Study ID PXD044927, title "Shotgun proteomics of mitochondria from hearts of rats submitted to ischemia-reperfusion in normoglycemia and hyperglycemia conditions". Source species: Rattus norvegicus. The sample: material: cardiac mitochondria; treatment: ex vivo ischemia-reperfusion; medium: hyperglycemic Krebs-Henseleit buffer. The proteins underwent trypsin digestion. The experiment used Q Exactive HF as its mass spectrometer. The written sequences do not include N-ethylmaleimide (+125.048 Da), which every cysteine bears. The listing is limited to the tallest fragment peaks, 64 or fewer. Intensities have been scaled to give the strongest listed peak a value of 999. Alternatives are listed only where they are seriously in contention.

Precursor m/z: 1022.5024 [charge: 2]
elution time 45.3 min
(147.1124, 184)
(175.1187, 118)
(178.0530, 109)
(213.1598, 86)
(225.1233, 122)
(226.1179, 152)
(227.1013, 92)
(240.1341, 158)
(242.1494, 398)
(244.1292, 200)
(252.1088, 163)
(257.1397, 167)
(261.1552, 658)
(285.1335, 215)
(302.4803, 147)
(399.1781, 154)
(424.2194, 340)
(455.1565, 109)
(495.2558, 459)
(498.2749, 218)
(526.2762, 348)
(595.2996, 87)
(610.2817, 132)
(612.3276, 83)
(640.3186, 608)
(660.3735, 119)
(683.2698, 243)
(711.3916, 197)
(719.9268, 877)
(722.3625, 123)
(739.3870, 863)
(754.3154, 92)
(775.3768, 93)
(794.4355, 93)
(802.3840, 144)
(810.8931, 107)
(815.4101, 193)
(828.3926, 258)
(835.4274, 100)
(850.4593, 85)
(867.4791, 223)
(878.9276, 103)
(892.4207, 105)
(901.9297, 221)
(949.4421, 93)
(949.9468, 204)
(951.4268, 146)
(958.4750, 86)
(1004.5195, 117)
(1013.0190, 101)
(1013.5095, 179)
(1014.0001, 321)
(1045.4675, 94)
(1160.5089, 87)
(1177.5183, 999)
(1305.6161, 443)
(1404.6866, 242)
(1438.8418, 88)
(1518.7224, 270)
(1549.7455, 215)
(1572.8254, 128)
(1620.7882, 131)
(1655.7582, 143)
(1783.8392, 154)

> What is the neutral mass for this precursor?
2042.990 Da, obtained as 2 × (m/z − 1.00728).

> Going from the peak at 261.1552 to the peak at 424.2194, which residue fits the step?
For a gap of 163.0642, the match is tyrosine (Y), with residue mass 163.0633.

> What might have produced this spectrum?
LQFHNVKPECLDAYNK
Probability correct: 99%
Next best: none

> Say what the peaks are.
1177.5183  y9
739.3870  b6
261.1552  y2
640.3186  b5
495.2558  y4
1305.6161  y10
242.1494  b2
526.2762  b4
424.2194  y3
1518.7224  y12
828.3926  y13^2
683.2698  int(PECLD)
1404.6866  y11
867.4791  b7
901.9297  y14^2
285.1335  int(FH)
1549.7455  b12
949.9468  b15^2+i
244.1292  y2-17
711.3916  a6
147.1124  y1
257.1397  int(FH-28)
252.1088  int(HN)
399.1781  int(FHN)
1783.8392  b14
951.4268  y7
802.3840  b13-17^2
610.2817  y5
1620.7882  b13
722.3625  b6-17
225.1233  b2-17
455.1565  int(PEC)
810.8931  b13^2
892.4207  b14^2
775.3768  b12^2
949.4421  b15^2
227.1013  int(PE)
850.4593  b7-17
612.3276  a5

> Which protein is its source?
Glioblastoma amplified sequence (Nipsnap2, Q5RK08), residues 71 to 86.

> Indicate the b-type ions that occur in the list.
b2, b4, b5, b6, b7, b12, b13, b14 and b15.